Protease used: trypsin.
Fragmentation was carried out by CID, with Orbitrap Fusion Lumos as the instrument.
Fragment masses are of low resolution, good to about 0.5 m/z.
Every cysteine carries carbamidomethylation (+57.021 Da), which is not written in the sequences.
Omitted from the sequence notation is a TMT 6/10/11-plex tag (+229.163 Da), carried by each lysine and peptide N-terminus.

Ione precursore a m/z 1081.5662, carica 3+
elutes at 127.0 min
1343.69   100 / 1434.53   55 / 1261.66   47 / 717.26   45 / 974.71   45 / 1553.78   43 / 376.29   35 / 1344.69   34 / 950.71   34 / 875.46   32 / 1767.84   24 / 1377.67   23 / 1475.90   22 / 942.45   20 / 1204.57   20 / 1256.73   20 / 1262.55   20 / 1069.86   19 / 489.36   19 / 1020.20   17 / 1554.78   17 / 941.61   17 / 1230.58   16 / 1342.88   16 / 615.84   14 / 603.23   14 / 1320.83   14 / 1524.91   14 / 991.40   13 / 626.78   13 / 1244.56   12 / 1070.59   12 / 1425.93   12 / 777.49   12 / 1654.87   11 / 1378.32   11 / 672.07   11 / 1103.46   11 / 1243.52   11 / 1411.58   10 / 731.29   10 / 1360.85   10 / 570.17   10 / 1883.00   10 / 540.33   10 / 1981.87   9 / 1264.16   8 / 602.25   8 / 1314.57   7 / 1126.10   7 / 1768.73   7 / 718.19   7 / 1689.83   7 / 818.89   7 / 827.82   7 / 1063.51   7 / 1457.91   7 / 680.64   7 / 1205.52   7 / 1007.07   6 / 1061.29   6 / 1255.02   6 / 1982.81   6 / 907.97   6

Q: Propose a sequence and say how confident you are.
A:
#1 CGGVNPQQCLPITLDVGTENEELLK - 99%

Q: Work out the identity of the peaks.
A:
- 376.29: y1
- 489.36: y2
- 974.71: y6
- 1204.57: y8
- 1261.66: y9
- 1360.85: y10
- 1475.90: y11
- 1689.83: y13
- 950.71: y15++
- 1007.07: y16++
- 1264.16: y20++
- 1320.83: y21++
- 603.23: b4
- 717.26: b5
- 942.45: b7
- 1230.58: b9
- 615.84: b9++
- 1343.69: b10
- 1553.78: b12
- 777.49: b12++
- 1654.87: b13
- 827.82: b13++
- 1767.84: b14
- 1981.87: b16
- 991.40: b16++
- 1020.20: b17++
- 1256.73: b21++
- 1377.67: b23++
- 1434.53: b24++
- 1244.56: y9-NH3
- 1457.91: y11-H2O
- 941.61: y15-H2O++
- 818.89: b13-H2O++
- 875.46: b14-H2O++
- 1126.10: b19-H2O++
- 1070.59: b8 or b18++
- 1883.00: b15 or y15-NH3
- 718.19: b5 isotope
- 1205.52: y8 isotope
- 1262.55: y9 isotope
- 1344.69: b10 isotope
- 1554.78: b12 isotope
- 1768.73: b14 isotope
- 1982.81: b16 isotope

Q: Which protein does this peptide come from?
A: NADP-dependent malic enzyme (Me1, P06801), residues 180 to 204.

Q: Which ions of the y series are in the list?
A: y1, y2, y6, y8, y9, y10, y11, y13, y15, y16, y20 and y21.

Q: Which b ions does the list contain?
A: b4, b5, b7, b9, b10, b12, b13, b14, b16, b17, b21, b23 and b24.

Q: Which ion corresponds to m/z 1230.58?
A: The signal at m/z 1230.58 corresponds to b9, namely the first 9 residues (CGGVNPQQC), charge 1+.